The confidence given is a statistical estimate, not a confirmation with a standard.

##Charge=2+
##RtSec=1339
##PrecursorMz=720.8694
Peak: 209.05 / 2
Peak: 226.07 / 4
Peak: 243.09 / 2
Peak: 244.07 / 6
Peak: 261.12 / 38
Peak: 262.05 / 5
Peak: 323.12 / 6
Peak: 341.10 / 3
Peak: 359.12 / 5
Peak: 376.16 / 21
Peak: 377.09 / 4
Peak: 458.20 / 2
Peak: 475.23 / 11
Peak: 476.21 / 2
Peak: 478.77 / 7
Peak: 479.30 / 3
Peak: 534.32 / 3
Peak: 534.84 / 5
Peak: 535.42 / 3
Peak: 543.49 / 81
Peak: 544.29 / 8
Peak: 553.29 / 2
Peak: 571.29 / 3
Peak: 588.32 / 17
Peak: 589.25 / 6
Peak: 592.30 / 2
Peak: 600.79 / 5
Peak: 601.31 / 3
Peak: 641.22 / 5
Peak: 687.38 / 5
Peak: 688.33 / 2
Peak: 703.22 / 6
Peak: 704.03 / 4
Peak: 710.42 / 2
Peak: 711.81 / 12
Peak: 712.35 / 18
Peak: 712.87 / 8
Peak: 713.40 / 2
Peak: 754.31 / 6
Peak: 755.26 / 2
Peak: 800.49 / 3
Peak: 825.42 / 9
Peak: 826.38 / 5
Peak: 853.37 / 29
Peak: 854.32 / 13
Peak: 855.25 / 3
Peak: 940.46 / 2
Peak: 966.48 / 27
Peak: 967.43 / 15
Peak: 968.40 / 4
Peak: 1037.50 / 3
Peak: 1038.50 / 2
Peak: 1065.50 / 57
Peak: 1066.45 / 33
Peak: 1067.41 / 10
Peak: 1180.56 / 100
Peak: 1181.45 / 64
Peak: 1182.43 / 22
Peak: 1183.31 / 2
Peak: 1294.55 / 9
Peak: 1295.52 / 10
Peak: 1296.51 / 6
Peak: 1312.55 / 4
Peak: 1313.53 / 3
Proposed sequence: EQDKAPVADDKPK
Match probability: 65%
Runners-up: something unlisted, probability 35%
Observed mass: 1439.724 Da
Interpreted peaks:
m/z 226.07: y2-H2O
m/z 244.07: y2
m/z 534.84: y10++
m/z 711.81: precursor-H2O++
m/z 754.31: y7-H2O
m/z 755.26: y7-H2O 13C
m/z 940.46: y9
m/z 1180.56: b11-NH3
m/z 1181.45: b11-NH3 13C
m/z 1294.55: b12

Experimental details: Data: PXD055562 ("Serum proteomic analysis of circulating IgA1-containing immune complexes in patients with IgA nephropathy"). The material is from Homo sapiens. The protein sample was treated with trypsin for digestion. MS instrument: LTQ Orbitrap Velos. Fragment masses are of low resolution, good to about 0.5 m/z.